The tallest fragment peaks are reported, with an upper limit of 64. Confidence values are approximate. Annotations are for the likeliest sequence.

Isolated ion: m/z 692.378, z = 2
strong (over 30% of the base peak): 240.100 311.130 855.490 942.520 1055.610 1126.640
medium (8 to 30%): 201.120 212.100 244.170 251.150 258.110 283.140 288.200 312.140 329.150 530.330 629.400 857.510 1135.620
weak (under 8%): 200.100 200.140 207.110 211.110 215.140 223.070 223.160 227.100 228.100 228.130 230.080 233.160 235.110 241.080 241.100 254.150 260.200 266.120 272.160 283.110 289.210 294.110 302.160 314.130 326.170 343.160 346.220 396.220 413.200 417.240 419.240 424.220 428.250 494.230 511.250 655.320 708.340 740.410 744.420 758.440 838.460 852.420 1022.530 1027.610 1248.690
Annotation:
240.100 b2-H2O
241.080 b2-NH3
254.150 internal ALS-H2O
258.110 b2
272.160 internal ALS
288.200 y2
311.130 b3-H2O
326.170 internal PEV
329.150 b3
413.200 internal SPEV
417.240 y3
419.240 y7-H2O++
424.220 b4-H2O
428.250 y7++
511.250 b5-H2O
530.330 y4
629.400 y5
758.440 y6
838.460 y7-NH3
855.490 y7
942.520 y8
1055.610 y9
1126.640 y10
Likeliest peptide: EQALSPEVLELR
Est. probability: 99%
Mods: none; Share of listed intensity explained: 73%

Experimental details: The sample was sourced from Rattus norvegicus. The study compares the hepatotoxicity of 3-n-butylphthalide and its major metabolites in primary human and rat hepatocytes, and maps covalent protein adducts formed by the reactive metabolite 3-OH-NBP. It also tests whether glutathione or N-acetylcysteine reduces these adducts. The single deposited run appears to be a control sample from rat hepatocytes. Proteolytic enzyme: trypsin. Instrument | Q Exactive HF-X.